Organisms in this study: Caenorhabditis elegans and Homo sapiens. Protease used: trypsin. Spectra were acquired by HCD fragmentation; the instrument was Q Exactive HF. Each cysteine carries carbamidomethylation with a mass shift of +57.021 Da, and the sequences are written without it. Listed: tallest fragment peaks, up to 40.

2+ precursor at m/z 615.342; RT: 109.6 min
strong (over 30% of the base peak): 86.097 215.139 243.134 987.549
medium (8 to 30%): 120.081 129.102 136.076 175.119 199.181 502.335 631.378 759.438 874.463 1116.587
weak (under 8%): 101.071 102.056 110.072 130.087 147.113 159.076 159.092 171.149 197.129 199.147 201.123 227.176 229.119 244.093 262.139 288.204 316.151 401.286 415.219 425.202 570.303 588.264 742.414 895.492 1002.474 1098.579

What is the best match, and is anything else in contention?
IELDQETLLR - firm, 99%

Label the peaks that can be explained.
86.097	Imm-L/I
101.071	Imm-Q
102.056	Imm-E
175.119	y1
199.181	internal LL-CO
201.123	internal LD-CO
215.139	a2
227.176	internal LL
229.119	internal LD
243.134	b2
244.093	internal DQ
288.204	y2
401.286	y3
502.335	y4
631.378	y5
742.414	y6-NH3
759.438	y6
874.463	y7
987.549	y8
1098.579	y9-H2O
1116.587	y9

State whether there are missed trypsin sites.
Zero.

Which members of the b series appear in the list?
b2.

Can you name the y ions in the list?
y1, y2, y3, y4, y5, y6, y7, y8 and y9.